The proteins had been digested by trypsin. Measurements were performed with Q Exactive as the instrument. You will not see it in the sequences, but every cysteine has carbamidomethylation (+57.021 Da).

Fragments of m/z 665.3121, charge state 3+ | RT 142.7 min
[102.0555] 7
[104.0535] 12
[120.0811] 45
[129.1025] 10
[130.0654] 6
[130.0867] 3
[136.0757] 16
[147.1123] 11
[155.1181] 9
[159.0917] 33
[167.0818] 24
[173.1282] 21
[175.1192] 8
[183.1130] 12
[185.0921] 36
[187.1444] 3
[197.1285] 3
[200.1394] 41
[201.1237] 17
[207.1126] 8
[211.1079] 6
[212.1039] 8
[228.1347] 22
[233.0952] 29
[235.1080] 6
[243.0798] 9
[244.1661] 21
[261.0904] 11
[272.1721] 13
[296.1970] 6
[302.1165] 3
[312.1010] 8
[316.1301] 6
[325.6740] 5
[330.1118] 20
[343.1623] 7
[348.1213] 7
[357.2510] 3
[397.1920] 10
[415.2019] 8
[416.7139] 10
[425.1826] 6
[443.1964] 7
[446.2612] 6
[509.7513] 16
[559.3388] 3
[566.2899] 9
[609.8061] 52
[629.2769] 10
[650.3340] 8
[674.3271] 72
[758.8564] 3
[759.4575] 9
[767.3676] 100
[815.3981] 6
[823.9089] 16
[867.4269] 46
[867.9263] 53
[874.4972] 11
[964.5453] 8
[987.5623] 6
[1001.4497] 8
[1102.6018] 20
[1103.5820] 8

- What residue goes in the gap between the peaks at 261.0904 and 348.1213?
  The gap is 87.0309, which matches serine (S), residue mass 87.0320.

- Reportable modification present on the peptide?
  No reportable modification.

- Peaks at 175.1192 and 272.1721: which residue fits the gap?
  It works out to 97.0529, which fits proline (P) (residue mass 97.0528).

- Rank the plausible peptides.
    EMSLWESLGESWMRPR (99%)

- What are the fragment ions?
  y12 2+ 767.3676 | y11 2+ 674.3271 | y14 2+ isotope 867.9263 | y10 2+ 609.8061 | y14 2+ 867.4269 | Imm-W 159.0917 | a2 233.0952 | int(SL-CO) 173.1282 | b3-H2O 330.1118 | int(SL) 201.1237 | y8 2+ 509.7513 | y13 2+ 823.9089 | y2 272.1721 | Imm-M 104.0535 | int(SL-H2O) 183.1130 | b2 261.0904 | y6 2+ 416.7139 | b5-H2O 629.2769 | y9 2+ 566.2899 | b2-H2O 243.0798 | y1 175.1192 | b3 348.1213 | a1 102.0555 | b4-H2O 443.1964 | int(WE) 316.1301 | y6-NH3 815.3981 | y12-NH3 2+ 758.8564